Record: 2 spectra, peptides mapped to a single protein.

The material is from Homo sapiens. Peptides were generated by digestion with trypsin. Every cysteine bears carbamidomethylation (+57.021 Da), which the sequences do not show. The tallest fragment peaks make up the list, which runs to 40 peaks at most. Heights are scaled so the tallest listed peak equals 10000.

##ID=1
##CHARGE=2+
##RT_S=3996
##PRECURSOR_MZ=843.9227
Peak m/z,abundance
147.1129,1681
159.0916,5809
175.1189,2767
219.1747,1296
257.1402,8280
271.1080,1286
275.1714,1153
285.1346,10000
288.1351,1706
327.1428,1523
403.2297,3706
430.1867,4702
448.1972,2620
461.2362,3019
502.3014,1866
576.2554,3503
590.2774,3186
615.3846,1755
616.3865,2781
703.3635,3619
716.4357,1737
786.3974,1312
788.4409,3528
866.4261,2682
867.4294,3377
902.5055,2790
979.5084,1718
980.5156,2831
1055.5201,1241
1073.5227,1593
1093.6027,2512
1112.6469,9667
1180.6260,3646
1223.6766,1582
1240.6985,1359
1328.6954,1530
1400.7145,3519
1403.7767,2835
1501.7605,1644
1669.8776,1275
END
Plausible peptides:
1. WTGYSLLYLEGQEK | 98%
Ions assigned: 147.1129 y1, 159.0916 imm(W), 288.1351 b2, 327.1428 b3-H2O, 461.2362 y4, 590.2774 y5, 703.3635 y6, 866.4261 y7, 979.5084 y8

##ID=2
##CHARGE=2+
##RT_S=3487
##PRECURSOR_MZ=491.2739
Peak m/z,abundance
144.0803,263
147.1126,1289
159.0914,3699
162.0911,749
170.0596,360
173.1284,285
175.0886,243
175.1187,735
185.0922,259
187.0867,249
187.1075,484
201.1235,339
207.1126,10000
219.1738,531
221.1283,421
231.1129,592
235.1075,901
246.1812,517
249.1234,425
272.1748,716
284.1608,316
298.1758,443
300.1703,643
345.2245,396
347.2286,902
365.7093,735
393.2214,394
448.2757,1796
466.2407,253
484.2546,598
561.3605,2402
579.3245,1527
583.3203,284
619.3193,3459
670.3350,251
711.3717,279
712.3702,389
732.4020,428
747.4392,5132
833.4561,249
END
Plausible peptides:
1. SFWLTTVK | 99%
Ions assigned: 147.1126 y1, 159.0914 imm(W), 173.1284 internal-TV-CO, 201.1235 internal-TV, 207.1126 a2, 235.1075 b2, 246.1812 y2, 272.1748 y5-H2O 2+, 300.1703 internal-WL, 347.2286 y3, 365.7093 y6-NH3 2+, 448.2757 y4, 561.3605 y5, 747.4392 y6

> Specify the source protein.
Collagen alpha-4(IV) chain (COL4A4, P53420).